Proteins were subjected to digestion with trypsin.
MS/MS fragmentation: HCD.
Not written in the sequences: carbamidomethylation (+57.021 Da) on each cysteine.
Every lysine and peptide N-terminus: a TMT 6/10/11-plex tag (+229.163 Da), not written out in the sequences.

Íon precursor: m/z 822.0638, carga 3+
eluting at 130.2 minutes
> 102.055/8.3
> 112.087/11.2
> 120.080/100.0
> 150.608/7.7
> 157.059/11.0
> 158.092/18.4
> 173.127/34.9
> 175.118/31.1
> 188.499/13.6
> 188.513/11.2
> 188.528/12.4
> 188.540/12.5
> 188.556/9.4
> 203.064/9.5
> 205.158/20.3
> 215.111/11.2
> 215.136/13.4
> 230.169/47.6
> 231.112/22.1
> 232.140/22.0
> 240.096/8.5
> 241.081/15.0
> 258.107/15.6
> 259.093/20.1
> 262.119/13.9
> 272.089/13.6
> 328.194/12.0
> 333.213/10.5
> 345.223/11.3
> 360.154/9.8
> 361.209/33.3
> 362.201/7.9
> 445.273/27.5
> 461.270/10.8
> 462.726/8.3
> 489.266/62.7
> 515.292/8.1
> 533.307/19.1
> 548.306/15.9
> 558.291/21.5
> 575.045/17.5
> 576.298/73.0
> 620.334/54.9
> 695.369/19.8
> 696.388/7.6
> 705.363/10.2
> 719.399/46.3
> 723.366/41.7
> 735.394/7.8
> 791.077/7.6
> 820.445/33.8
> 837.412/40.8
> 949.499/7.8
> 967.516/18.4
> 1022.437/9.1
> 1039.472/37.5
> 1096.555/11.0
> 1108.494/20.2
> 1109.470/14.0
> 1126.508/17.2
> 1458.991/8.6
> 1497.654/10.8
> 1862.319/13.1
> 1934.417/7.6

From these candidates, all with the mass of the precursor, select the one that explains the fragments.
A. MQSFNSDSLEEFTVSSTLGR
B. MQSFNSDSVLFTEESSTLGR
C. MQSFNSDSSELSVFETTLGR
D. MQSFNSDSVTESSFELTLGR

A (MQSFNSDSLEEFTVSSTLGR).

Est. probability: 99%
Identified fragments: Imm-E (102.055) | Imm-R-17 (112.087) | Imm-F (120.080) | y1-17 (158.092) | y1 (175.118) | SD internal (203.064) | y2-17 (215.111) | TL internal (215.136) | whole tag (230.169) | y2 (232.140) | EE-18 internal (241.081) | EE internal (259.093) | FN internal (262.119) | y3-17 (328.194) | a1 (333.213) | y3 (345.223) | b1 (361.209) | a2 (461.270) | b2 (489.266) | y5-18 (515.292) | y5 (533.307) | a3 (548.306) | b3-18 (558.291) | b3 (576.298) | y6 (620.334) | a4 (695.369) | b4-18 (705.363) | y7 (719.399) | b4 (723.366) | y8 (820.445) | b5 (837.412) | y9-18 (949.499) | y9 (967.516) | b7-17 (1022.437) | b7 (1039.472) | y10 (1096.555) | b8-18 (1108.494) | b8-17 (1109.470) | b8 (1126.508) | b11 (1497.654)